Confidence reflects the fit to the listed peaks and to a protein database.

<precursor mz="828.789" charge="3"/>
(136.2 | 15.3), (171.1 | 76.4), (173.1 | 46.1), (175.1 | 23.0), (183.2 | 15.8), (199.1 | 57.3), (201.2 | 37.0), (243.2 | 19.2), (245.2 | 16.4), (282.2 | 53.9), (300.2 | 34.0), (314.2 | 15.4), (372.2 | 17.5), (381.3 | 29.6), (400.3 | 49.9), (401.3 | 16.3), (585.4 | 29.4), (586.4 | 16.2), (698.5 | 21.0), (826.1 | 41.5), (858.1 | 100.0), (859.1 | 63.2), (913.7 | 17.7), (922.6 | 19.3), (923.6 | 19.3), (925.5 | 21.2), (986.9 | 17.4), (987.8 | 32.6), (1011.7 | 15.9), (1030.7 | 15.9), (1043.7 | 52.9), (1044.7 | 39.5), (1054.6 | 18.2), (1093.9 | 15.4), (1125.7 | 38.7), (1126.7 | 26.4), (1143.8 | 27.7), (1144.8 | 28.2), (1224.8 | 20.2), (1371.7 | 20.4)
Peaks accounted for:
* 175.1 = y1+
* 400.3 = y3+
* 585.4 = y5+
* 698.5 = y6+
* 925.5 = y8+
* 1054.6 = y9+
* 1125.7 = y10+
* 1224.8 = y11+
* 1371.7 = y12+
* 858.1 = y15++
* 922.6 = y16++
* 986.9 = y17++
* 1043.7 = y18++
* 1143.8 = y20++
* 199.1 = b2+
* 300.2 = b3+
* 913.7 = y16-H2O++
* 282.2 = b3-H2O+
* 381.3 = b4-H2O+
* 171.1 = a2+
* 401.3 = y3+ iso1
* 1126.7 = y10+ iso1
Best match: VVTVLEEPFVM(ox)VAENILGQPKR (high)
Modifications: oxidation on M11
Calculated mass: 2483.3458 Da
Share of listed intensity explained: 62%
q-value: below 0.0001
Source protein: Glutamate receptor ionotropic, delta-1 (Grid1, Q61627)
Location: 441-462
Neutral mass: 2483.345 Da

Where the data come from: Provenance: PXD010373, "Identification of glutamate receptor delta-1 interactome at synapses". Biological source: Mus musculus. The sample: strain: Swiss; material: brain synaptic membrane fraction; time: postnatal day 15; extract: immunoprecipitation, on-bead tryptic digest. Protease for the digest: trypsin. Spectra from Orbitrap Fusion Lumos, fragmentation method HCD. MS2 resolution: low (0.5 m/z tolerance).